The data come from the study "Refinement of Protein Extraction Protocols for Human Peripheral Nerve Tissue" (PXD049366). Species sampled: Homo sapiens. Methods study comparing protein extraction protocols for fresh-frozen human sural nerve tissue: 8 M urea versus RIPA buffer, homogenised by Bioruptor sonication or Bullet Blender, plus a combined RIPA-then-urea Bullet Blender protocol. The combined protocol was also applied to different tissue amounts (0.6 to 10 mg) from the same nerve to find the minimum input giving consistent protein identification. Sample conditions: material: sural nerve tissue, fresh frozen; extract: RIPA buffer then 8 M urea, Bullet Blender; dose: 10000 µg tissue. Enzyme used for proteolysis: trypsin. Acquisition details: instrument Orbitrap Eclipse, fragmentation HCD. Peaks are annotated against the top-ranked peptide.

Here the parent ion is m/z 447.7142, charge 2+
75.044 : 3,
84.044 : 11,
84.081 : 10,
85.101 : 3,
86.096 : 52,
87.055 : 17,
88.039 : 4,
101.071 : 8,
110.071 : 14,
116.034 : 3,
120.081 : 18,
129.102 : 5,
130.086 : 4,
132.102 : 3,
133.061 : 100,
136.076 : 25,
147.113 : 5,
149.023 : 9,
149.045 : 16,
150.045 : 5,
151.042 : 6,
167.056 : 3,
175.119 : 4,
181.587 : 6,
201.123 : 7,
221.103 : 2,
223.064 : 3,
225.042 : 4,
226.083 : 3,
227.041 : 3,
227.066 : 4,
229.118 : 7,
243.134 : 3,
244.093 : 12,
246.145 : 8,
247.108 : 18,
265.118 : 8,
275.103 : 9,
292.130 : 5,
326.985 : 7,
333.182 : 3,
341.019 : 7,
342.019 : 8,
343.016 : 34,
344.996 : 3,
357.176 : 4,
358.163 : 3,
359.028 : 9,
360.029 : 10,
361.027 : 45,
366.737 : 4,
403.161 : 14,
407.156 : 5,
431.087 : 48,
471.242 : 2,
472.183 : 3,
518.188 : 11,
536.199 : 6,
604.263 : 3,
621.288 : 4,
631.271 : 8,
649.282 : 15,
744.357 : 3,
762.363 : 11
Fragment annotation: [(133.061, "y1 +N"), (246.145, "y2 +L"), (536.199, "b4"), (649.282, "b5 +L"), (762.363, "b6 +L"), (116.034, "y1-NH3"), (229.118, "y2-NH3"), (275.103, "b2-H2O"), (403.161, "b3-H2O"), (518.188, "b4-H2O"), (631.271, "b5-H2O"), (744.357, "b6-H2O"), (265.118, "a2"), (621.288, "a5"), (357.176, "internal QDL"), (407.156, "internal YQD"), (84.044, "immonium E-H2O"), (86.096, "immonium L/I"), (87.055, "immonium N"), (88.039, "immonium D"), (101.071, "immonium Q"), (136.076, "immonium Y")]
Interpretation: EYQDLLN
Reliability: 85%
Not ruled out: something else [15%]
Chemical formula: C39H59N9O15
Mass error: +0.9 ppm
Explained intensity: 47%
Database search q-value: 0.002
Specificity: one end was not made by the enzyme
Order taken from the database: E1-D4